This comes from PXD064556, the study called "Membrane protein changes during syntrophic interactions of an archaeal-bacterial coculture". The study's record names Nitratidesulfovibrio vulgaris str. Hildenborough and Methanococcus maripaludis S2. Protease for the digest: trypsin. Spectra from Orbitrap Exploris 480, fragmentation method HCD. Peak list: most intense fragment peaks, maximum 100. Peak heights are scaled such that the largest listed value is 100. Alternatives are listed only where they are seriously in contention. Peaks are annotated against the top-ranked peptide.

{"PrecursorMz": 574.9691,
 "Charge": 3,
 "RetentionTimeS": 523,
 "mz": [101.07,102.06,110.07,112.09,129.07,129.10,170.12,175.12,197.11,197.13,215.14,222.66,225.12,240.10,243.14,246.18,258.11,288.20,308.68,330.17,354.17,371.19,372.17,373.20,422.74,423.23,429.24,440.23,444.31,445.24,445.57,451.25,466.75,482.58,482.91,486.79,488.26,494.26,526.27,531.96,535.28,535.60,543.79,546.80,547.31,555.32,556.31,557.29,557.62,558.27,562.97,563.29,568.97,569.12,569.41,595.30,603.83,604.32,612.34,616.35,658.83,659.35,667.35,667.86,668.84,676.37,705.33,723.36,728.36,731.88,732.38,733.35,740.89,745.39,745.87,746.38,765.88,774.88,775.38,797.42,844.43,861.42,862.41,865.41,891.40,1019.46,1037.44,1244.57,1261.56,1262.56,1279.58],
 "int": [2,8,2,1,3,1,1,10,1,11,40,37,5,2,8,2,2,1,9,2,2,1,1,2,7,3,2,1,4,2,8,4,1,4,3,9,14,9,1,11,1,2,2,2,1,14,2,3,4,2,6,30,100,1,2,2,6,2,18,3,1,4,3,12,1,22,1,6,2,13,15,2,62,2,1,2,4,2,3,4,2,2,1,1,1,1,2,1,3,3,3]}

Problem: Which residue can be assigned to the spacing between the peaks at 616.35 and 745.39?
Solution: The gap comes to 129.04. The residue that fits is glutamate (E), residue mass 129.04.

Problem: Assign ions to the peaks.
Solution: 175.12: y1 +R; 444.31: y3 +LR; 222.66: y3++; 616.35: y5 +GD; 308.68: y5++; 745.39: y6 +E; 373.20: y6++; 422.74: y7++ +V; 486.79: y8++ +K; 555.32: y9++ +H; 612.34: y10++ +N; 676.37: y11++ +Q; 451.25: y11+++; 740.89: y12++ +E; 494.26: y12+++; 797.42: y13++ +I; 531.96: y13+++; 243.14: b2 +EI; 372.17: b3 +E; 728.36: y6-NH3; 546.80: y9-NH3++; 603.83: y10-NH3++; 667.35: y11-H2O++; 667.86: y11-NH3++; 731.88: y12-H2O++; 732.38: y12-NH3++; 225.12: b2-H2O; 354.17: b3-H2O; 861.42: b7-H2O; 862.41: b7-NH3; 1262.56: b11-NH3; 765.88: b13-H2O++; 102.06: a1; 215.14: a2; 568.97: parent-H2O+++; 101.07: immonium Q; 110.07: immonium H; 112.09: immonium R-NH3

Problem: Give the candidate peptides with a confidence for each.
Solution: EIEQNHKVEGDLRR [0.99]